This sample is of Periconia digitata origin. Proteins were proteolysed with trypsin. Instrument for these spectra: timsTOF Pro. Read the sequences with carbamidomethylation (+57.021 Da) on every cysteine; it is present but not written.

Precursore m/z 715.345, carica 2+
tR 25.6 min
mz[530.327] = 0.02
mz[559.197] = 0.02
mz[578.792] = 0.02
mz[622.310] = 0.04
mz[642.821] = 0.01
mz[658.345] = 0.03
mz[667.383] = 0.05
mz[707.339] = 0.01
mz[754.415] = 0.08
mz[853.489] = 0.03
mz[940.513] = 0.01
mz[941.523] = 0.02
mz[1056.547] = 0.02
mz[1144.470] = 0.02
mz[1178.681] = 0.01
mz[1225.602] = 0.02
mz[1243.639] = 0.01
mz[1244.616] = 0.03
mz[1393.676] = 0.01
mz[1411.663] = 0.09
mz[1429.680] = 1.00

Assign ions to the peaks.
[(530.327, "y4"), (667.383, "y5 +H"), (754.415, "y6 +S"), (853.489, "y7 +V"), (940.513, "y8 +S"), (578.792, "y10++ +TD"), (1243.639, "y11 +S"), (622.310, "y11++"), (1225.602, "y11-H2O"), (559.197, "b6-H2O"), (1429.680, "precursor"), (941.523, "y8 13C")]

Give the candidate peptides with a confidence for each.
DASTDSVSHLLER (0.99)

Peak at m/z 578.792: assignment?
It is y10++ at m/z 578.792: the last 10 residues (TDSVSHLLER), charge 2+.

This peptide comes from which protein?
Geranylgeranyl pyrophosphate synthetase (PDIGIT_LOCUS13816, A0A9W4UT29), residues 210 to 222.

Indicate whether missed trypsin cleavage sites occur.
None were missed.